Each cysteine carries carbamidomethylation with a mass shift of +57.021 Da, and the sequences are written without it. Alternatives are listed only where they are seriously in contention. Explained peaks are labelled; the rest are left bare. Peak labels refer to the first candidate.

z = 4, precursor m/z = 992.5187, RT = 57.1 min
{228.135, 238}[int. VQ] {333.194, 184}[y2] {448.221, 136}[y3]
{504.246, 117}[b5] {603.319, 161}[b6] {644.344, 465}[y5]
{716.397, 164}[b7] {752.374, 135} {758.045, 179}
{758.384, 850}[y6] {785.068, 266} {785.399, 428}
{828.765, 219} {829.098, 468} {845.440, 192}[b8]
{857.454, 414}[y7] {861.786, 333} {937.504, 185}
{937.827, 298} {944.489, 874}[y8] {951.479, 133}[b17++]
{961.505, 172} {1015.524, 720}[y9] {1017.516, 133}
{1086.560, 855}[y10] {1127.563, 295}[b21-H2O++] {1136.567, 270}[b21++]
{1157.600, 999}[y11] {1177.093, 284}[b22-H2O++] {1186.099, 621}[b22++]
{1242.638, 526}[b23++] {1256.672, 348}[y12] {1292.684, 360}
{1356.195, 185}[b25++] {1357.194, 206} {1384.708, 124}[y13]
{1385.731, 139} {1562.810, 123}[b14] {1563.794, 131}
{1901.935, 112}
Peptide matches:
#1 FGALDVLEFGELDRPELGPDTVLVQVAAASVNPVDWK - almost certain
Modified residues: none; Molecular formula: C181H280N44O56; Calculated mass: 3966.0415 Da; Species: Ferrimicrobium acidiphilum; Precursor neutral mass: 3966.046 Da; Residues the ladder does not order: F1-D5, F9-R14, P15-L17, G18-T21, P33-V34, W36-K37

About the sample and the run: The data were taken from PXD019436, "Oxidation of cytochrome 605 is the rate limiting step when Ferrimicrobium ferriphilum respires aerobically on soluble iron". The sample under study is from Ferrimicrobium acidiphilum DSM 19497. The sample: strain: DSM 19497; material: cells. Enzyme: trypsin. Instrument: Orbitrap Fusion (fragmentation by HCD).